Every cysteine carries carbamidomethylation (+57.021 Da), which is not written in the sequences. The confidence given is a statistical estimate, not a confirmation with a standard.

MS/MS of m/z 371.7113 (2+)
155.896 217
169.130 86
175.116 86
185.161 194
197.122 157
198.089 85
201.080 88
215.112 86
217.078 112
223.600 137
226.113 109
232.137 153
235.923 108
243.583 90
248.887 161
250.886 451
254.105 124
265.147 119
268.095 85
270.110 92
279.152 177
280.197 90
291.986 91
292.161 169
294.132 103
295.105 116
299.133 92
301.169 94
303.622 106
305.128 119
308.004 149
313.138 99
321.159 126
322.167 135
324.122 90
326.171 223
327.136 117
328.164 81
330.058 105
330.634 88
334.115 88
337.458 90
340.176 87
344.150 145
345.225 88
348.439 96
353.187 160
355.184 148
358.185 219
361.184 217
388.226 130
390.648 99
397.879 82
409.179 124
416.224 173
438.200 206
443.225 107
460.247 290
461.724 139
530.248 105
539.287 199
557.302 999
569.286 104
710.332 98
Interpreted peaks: 175.116 [y1 +R], 232.137 [y2 +G], 361.184 [y3 +E], 460.247 [y4 +V], 557.302 [y5 +P], 279.152 [y5++], 215.112 [y2-NH3], 344.150 [y3-NH3], 443.225 [y4-NH3], 539.287 [y5-H2O]
Suggested sequence: GKPVEGR
Certainty: almost certain
Modified residues: none; Formula: C31H55N11O10; Calculated monoisotopic mass: 741.4133 Da; Precursor mass error: -7.1 ppm; Share of listed intensity explained: 26%; Backbone bonds with an ion: 5 of 6; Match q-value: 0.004; Protein: Tail tubular protein A (gp33, A9J7B9); Residues: 100-106; Termini: one end was not made by the enzyme; Order taken from the database: G1-K2

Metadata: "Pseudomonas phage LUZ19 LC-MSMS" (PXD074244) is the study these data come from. The sample was taken from Pseudomonas phage LUZ19. SDT buffer lysis (SDS, DTT, 95°C), FASP trypsin digestion; nanoLC on Acclaim PepMap C18 (100 min gradient) with Impact II QTOF, CaptiveSpray nanoBooster, data-dependent CID MS/MS. The sample was digested using trypsin. MS instrument: impact II.